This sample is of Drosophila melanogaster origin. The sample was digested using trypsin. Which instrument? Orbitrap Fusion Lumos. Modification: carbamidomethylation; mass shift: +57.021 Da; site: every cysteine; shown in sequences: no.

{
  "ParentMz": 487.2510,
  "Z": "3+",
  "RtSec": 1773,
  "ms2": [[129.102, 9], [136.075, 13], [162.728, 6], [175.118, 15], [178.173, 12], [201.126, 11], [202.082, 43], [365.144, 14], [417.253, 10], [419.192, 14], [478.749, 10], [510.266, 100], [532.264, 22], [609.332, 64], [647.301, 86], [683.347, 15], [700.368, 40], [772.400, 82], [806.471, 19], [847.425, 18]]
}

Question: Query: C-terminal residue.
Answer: Arginine, written R.

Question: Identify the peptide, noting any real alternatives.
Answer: KINEQSLDDLER (99%)

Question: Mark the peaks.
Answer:
- y1, 175.118
- y3, 417.253
- y4, 532.264
- y5, 647.301
- b6-17, 683.347
- b6, 700.368
- y7, 847.425

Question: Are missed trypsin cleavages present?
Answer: 1 (after K1).

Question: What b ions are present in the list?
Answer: b6.

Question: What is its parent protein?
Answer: RE23139p1 (CG32920, Q9VEC8), residues 108 to 119.

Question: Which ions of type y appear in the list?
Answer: y1, y3, y4, y5 and y7.